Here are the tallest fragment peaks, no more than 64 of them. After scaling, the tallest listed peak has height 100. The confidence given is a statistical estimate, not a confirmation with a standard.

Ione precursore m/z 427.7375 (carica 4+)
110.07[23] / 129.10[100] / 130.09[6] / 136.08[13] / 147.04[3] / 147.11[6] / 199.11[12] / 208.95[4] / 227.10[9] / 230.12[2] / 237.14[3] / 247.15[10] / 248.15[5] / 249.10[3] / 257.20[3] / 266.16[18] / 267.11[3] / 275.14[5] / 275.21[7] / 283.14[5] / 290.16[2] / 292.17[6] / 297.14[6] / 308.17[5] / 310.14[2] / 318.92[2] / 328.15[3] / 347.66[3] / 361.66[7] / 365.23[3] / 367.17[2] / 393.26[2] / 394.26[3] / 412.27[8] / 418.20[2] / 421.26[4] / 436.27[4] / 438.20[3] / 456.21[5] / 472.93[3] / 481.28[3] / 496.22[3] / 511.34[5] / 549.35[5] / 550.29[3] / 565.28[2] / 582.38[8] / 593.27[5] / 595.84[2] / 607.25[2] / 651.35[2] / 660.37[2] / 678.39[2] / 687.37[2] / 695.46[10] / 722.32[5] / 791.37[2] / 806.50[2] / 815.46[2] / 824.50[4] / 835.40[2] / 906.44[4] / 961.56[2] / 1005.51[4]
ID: YKPETQHELAVHKK [0.99]
Mods: none; Formula: C77H122N22O22; Calculated monoisotopic mass: 1706.9104 Da; Bond coverage: 10 of 13; Protein: Cell cycle checkpoint protein RAD17 (RAD17, O75943); Protein positions: 95-108; Protein's organism: Homo sapiens; Order taken from the database: Y1-K2, P3-E4, T5-Q6
Peak assignments:
147.11 → y1
275.21 → y2
412.27 → y3
511.34 → y4
582.38 → y5
695.46 → y6
824.50 → y7
961.56 → y8
481.28 → y8 2+
595.84 → y10 2+
472.93 → y12 3+
292.17 → b2
129.10 → y1-H2O
130.09 → y1-NH3
257.20 → y2-H2O
394.26 → y3-H2O
806.50 → y7-H2O
651.35 → y11-H2O 2+
275.14 → b2-NH3
308.17 → internal-AVH
310.14 → internal-PET-H2O
328.15 → internal-PET
365.23 → internal-VHK
367.17 → internal-TQH
421.26 → internal-LAVH
436.27 → internal-AVHK
456.21 → internal-PETQ
496.22 → internal-ETQH
593.27 → internal-PETQH
722.32 → internal-PETQHE
110.07 → imm. H
136.08 → imm. Y

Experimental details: Sampled organism(s): Homo sapiens. Digest: trypsin. Fragmentation was carried out by HCD.